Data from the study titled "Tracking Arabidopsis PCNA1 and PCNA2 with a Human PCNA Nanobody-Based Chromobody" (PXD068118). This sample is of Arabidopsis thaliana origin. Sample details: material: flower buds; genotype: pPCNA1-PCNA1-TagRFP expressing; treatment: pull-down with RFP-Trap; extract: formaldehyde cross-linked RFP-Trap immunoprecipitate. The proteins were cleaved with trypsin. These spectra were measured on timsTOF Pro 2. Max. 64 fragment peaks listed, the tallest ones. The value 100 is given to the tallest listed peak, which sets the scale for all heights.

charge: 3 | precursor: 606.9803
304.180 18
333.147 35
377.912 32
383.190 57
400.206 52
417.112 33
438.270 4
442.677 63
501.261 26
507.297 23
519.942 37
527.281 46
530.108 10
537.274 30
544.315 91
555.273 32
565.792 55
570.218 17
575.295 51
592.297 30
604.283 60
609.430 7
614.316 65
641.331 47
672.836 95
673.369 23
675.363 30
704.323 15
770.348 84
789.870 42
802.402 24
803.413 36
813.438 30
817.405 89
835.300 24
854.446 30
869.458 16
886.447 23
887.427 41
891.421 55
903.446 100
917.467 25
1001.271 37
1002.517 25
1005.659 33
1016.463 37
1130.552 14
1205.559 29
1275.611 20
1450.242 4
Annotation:
544.315 → y4
673.369 → y5
802.402 → y6
903.446 → y7
1002.517 → y8
565.792 → y9^2+
614.316 → y10^2+
592.297 → b5
817.405 → b7
1275.611 → b11
555.273 → int. PQVTE
Peptide call: LSIYDPQVTEEQIQR [weak, 50%]; or ISIYDPQVTEEQIQR [weak, 50%]
These differ only by I and L, which have the same mass.